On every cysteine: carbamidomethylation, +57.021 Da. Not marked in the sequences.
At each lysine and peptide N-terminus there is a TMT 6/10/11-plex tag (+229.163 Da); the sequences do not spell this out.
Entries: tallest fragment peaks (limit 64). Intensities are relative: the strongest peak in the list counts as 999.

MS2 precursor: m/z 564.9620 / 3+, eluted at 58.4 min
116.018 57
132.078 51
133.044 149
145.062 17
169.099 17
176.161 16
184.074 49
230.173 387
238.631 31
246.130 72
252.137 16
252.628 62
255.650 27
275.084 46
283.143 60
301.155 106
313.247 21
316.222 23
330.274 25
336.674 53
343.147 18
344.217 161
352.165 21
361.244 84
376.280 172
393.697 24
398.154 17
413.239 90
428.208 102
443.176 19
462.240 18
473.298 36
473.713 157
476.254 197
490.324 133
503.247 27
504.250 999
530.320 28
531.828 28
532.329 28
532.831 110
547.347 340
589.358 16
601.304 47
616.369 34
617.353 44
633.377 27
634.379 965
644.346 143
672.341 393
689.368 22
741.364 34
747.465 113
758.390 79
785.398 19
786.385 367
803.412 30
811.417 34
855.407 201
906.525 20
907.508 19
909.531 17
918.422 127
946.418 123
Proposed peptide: NCPANCISGNK
Conf.: 0.99
Other contenders: none found
Modified residues: only the fixed ones; Formula: C63[13C]8H119N19[15N]2O22S2; Error: +9.0 ppm; Share of listed intensity explained: 75%; Bond coverage: 10 of 10; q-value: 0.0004; Protein's organism: Desulfitobacterium hafniense; Residues whose order the peaks leave open: none
Labelled peaks:
| m/z | ion |
|---|---|
| 376.280 | y1 |
| 490.324 | y2 |
| 547.347 | y3 |
| 634.379 | y4 |
| 747.465 | y5 |
| 344.217 | b1 |
| 504.250 | b2 |
| 601.304 | b3 |
| 672.341 | b4 |
| 786.385 | b5 |
| 946.418 | b6 |
| 473.298 | y2-NH3 |
| 530.320 | y3-NH3 |
| 616.369 | y4-H2O |
| 617.353 | y4-NH3 |
| 316.222 | a1 |
| 476.254 | a2 |
| 644.346 | a4 |
| 758.390 | a5 |
| 918.422 | a6 |
| 145.062 | internal SG |
| 169.099 | internal PA |
| 275.084 | internal NC |
| 283.143 | internal PAN |
| 443.176 | internal CPAN |
| 133.044 | imm(C(cam)) |
| 230.173 | intact tag |

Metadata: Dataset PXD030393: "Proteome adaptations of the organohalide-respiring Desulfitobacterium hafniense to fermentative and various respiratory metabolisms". The sample derives from Desulfitobacterium hafniense DCB-2. Protein cleavage by trypsin. MS/MS on Orbitrap Fusion Lumos, fragmentation by HCD.